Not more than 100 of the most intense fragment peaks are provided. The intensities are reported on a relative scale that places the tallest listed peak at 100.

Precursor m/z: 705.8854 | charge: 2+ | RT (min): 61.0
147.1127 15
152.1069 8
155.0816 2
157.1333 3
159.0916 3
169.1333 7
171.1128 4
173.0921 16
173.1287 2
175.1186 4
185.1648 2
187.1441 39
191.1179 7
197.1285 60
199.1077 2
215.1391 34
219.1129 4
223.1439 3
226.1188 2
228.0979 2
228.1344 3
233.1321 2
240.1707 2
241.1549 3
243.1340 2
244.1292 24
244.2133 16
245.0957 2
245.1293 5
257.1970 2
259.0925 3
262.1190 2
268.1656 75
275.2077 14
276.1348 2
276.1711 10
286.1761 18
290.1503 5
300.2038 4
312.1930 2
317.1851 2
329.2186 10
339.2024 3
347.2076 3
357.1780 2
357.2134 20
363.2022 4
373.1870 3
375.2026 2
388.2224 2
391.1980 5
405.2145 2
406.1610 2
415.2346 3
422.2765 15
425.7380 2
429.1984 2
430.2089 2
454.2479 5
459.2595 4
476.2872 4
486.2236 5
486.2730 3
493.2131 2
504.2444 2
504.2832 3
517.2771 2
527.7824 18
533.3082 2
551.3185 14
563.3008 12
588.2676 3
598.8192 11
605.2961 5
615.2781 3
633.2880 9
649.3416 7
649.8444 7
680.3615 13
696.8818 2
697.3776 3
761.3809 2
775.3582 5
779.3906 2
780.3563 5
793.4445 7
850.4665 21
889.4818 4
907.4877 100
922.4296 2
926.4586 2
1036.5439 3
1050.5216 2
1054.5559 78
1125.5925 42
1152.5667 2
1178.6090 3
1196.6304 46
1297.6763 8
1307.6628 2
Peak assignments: 147.1127 = y1 | 155.0816 = int. TA-H2O | 171.1128 = int. GL | 173.0921 = int. TA | 187.1441 = a2 | 191.1179 = int. AF-CO | 197.1285 = b2-H2O | 215.1391 = b2 | 219.1129 = int. AF | 226.1188 = int. TAA-H2O | 228.1344 = int. GGL | 243.1340 = int. LE | 244.1292 = int. TAA | 257.1970 = y2-H2O | 259.0925 = int. EE | 262.1190 = int. FGG | 268.1656 = b3-H2O | 275.2077 = y2 | 276.1348 = int. AFG | 276.1711 = int. FK | 286.1761 = b3 | 290.1503 = int. AAF | 329.2186 = a4 | 339.2024 = b4-H2O | 357.1780 = int. GGLE | 357.2134 = b4 | 375.2026 = int. FGGL | 388.2224 = y6-H2O²⁺ | 391.1980 = int. TAAF | 405.2145 = int. EFK | 406.1610 = int. EEF | 422.2765 = y3 | 425.7380 = y7²⁺ | 429.1984 = int. GLEE | 454.2479 = y8²⁺ | 476.2872 = a5 | 486.2730 = b5-H2O | 504.2832 = b5 | 527.7824 = y9²⁺ | 533.3082 = y4-H2O | 551.3185 = y4 | 563.3008 = y10²⁺ | 598.8192 = y11²⁺ | 649.3416 = y12²⁺ | 649.8444 = y12²⁺+i | 680.3615 = y5 | 696.8818 = p-H2O²⁺ | 697.3776 = p-NH3²⁺ | 793.4445 = y6 | 850.4665 = y7 | 889.4818 = y8-H2O | 907.4877 = y8 | 1036.5439 = y9-H2O | 1054.5559 = y9 | 1125.5925 = y10 | 1196.6304 = y11 | 1297.6763 = y12
Top hit: LTAAFGGLEEFKK [high]
Chemical formula: C66H103N15O19 | Precursor error: +0.6 ppm | Intensity explained: 84% | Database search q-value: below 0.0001 | From protein: Superoxide dismutase [Fe] (SODB, P34107) | Protein positions: 97-109 | Organism: Entamoeba histolytica

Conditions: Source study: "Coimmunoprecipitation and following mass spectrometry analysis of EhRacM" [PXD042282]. The biological material was derived from Entamoeba histolytica HM-1:IMSS. Sample details: strain: HM-1:IMSS; material: trophozoites; genotype: HA-EhRacM overexpression; treatment: DSP crosslinking; medium: BIS medium; extract: anti-HA co-immunoprecipitation eluate. Digested with trypsin. Spectra were acquired on Orbitrap Fusion Lumos.